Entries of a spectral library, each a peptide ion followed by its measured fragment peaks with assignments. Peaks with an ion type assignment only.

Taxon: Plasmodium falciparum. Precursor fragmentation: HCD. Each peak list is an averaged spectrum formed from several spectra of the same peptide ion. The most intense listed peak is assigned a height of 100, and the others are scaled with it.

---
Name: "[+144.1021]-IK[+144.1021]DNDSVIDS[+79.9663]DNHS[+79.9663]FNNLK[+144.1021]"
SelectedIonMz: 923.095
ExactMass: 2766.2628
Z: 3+
mz_values: [145.109,291.215,323.212,380.233,388.231,404.299,437.747,472.258,481.263,493.270,501.315,502.276,518.342,521.792,530.390,530.797,542.257,550.292,587.337,590.768,599.282,607.807,615.358,617.301,632.385,635.847,644.853,645.417,691.311,736.878,748.817,759.460,779.454,793.899,805.362,848.478,862.427,874.487,890.436,917.415,943.510,946.453,961.521,985.532,1042.578,1060.590]
intensity_values: [16.9,100.0,13.6,5.4,8.3,41.6,43.0,44.9,35.4,37.7,7.6,6.2,29.9,29.4,18.1,14.0,15.7,11.9,6.7,9.1,15.3,7.2,10.9,9.1,47.9,10.3,18.2,62.2,13.0,5.6,5.6,12.0,38.9,6.4,5.5,41.1,6.9,48.1,69.5,6.7,14.0,11.0,8.1,9.6,7.0,7.2]
label: ["intact tag","y(1)","b(3)++","b(4)++","int. K[+144.1021]D","y(2)","b(5)++","b(6)-H2O++","b(6)++","y(7)-H3PO4++","y(3)-NH3","int. K[+144.1021]DN","y(3)","b(7)-H2O++","b(2)","b(7)++","y(7)++","y(8)-H3PO4++","b(8)++","y(8)-NH3++","y(8)++","y(9)-H3PO4++","y(4)-NH3","int. K[+144.1021]DND","y(4)","b(9)-H2O++","b(9)++","b(3)","y(10)-H3PO4++","b(11)-H3PO4++","y(11)-H3PO4++","b(4)","y(5)","b(12)-H3PO4++","y(12)-H3PO4++","y(6)-H3PO4","b(13)-H3PO4++","b(5)","prec-H3PO4+++","prec-NH3+++","b(6)-H2O","y(6)","b(6)","y(7)-H3PO4","b(7)-H2O","b(7)"]
Conf.: 99%

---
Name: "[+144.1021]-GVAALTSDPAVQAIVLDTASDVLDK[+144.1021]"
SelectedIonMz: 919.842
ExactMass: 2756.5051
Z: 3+
mz_values: [101.071,141.102,145.109,169.098,172.108,185.128,185.165,200.103,201.124,213.160,215.139,217.082,228.135,229.119,268.166,291.215,299.172,301.200,313.188,372.237,383.193,396.225,406.243,467.262,519.326,618.396,657.406,726.427,733.422,744.440,820.456,841.455,859.466,891.490,992.538,1089.554,1107.566,1220.653,1319.722,1325.719]
intensity_values: [10.2,4.4,8.2,17.0,5.3,4.1,5.5,12.1,3.9,6.2,3.5,4.6,20.8,3.6,11.7,96.7,9.7,5.5,13.4,14.0,3.7,16.0,35.4,8.2,36.3,27.9,17.1,6.5,16.1,6.1,32.8,7.4,100.0,16.3,18.9,7.6,27.7,23.0,11.5,9.2]
label: ["imm. Q","int. PA-CO","intact tag","int. PA","int. QA-CO","int. AL","int. IV-CO","int. QA","int. LD-CO","int. IV","int. LT","int. DT","int. VQ","int. LD","int. PAV","y(1)","int. AVQ","b(2)","int. QAI","b(3)","int. DPAV","int. PAVQ","y(2)","int. PAVQA","y(3)","y(4)","b(6)","b(7)-H2O","y(5)","b(7)","y(6)","b(8)-H2O","b(8)","y(7)","y(8)","y(9)-H2O","y(9)","y(10)","y(11)","b(13)"]
Conf.: 99%

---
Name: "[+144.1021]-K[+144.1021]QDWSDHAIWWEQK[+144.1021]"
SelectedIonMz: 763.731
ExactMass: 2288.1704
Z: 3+
mz_values: [110.071,145.109,291.215,401.262,402.245,419.273,524.769,530.310,548.319,552.801,584.291,593.297,619.809,628.815,660.393,685.360,716.390,734.394,757.726,920.475,1033.557,1048.532]
intensity_values: [22.3,43.0,100.0,17.2,36.3,8.8,71.8,23.3,22.3,23.9,17.2,72.7,10.9,77.8,40.1,14.6,8.4,34.5,8.7,36.2,10.3,20.2]
label: ["imm. H","intact tag","y(1)","y(2)-H2O","y(2)-NH3","y(2)","b(6)++","y(3)-H2O","y(3)","y(7)++","b(7)-H2O++","b(7)++","b(8)-H2O++","b(8)++","b(3)","b(9)++","y(4)-H2O","y(4)","prec-H2O+++","y(5)","y(6)","b(6)"]
Conf.: 99%